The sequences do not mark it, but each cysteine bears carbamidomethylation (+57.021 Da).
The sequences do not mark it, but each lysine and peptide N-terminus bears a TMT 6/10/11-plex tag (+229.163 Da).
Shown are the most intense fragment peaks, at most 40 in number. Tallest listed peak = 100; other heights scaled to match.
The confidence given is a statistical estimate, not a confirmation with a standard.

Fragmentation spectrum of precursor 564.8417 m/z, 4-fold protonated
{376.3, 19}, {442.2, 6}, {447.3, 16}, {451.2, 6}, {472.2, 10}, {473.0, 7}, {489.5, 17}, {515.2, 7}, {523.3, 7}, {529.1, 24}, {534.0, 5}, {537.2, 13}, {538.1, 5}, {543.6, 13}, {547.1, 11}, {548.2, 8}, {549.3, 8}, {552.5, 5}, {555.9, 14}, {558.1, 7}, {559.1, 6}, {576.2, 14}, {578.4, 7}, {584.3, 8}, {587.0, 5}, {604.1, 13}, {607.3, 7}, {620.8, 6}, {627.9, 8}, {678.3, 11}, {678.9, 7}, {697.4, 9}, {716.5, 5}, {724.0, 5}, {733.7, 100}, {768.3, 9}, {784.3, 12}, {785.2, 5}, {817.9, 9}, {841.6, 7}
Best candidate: QLILEGKDPDLEAK (confident, 99%)
Mods: only the fixed ones | Theoretical neutral mass: 2255.3345 Da | Precursor mass error: +1.4 ppm | Explained intensity: 21% | Protein match: Probable ATP-dependent RNA helicase DDX49 (DDX49, Q9Y6V7) | Protein positions: 415-428 | Species: Homo sapiens | Neutral mass: 2255.338 Da | Order not fixed by the main ion series: Q1-I3, E5-K7, D8-D10
Peak identities: 376.3 = y1, 447.3 = y2, 576.2 = y3, 584.3 = b3, 697.4 = b4, 620.8 = b7 2+, 784.3 = b10 2+, 678.3 = b8 2+ or y8-H2O 2+

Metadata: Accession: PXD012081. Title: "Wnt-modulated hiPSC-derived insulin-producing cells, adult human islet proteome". Biological source: Homo sapiens. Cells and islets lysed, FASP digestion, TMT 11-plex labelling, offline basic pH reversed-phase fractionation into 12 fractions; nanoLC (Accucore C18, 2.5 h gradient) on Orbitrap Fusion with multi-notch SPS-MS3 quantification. Sample conditions: run type: fraction series; material: hiPSC-derived pancreatic endocrine cells and adult pancreatic islets (mixed in TMT pool); extract: basic pH reversed-phase peptide fraction. The protease here was trypsin. Spectra were recorded on Orbitrap Fusion using CID fragmentation. MS2 resolution: low (0.5 m/z tolerance).